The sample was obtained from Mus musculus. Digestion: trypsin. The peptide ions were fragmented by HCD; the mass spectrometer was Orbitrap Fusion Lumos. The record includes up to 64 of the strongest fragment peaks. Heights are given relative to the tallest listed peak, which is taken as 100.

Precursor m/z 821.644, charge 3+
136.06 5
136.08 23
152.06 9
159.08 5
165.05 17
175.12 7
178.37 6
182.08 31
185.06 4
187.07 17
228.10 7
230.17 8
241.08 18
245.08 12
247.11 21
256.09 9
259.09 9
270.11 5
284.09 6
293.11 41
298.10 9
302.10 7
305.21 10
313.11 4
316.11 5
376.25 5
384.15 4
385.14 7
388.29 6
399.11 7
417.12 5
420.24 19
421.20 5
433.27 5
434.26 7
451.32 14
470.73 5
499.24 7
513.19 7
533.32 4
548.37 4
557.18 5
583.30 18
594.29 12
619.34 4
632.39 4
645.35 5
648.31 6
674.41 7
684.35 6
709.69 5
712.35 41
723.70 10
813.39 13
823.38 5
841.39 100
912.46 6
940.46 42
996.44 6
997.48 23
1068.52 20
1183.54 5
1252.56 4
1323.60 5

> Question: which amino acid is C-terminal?
The residue is tyrosine (Y).

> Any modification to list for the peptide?
Yes. To report: a TMTpro tag on the N-terminus and phosphorylation on S9.

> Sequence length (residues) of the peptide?
It has 19 residues.

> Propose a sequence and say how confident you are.
- [TMTpro]-DYEEVGADS[Phospho]AEGDDEGEEY, near certain, 99%

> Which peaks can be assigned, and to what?
182.08 y1 | 420.24 b1 | 583.30 b2 | 712.35 b3 | 841.39 b4 | 940.46 b5 | 997.48 b6 | 1068.52 b7 | 1183.54 b8 | 293.11 y2-H2O | 823.38 b4-H2O | 1252.56 b9-H3PO4 | 1323.60 b10-H3PO4 | 684.35 a3 | 813.39 a4 | 912.46 a5 | 159.08 int(AD-CO) | 187.07 int(AD) | 241.08 int(EE-H2O) | 245.08 int(DE) | 259.09 int(EE) | 284.09 int(EGD-H2O) | 298.10 int(EGE-H2O) | 302.10 int(EGD) | 316.11 int(EGE) | 417.12 int(EGDD) | 136.08 immonium Y | 305.21 intact tag

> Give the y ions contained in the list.
y1.

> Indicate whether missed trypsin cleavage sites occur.
It has none.

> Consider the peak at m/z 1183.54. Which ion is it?
That peak, m/z 1183.54, is b8: the first 8 residues (DYEEVGAD), charge 1+.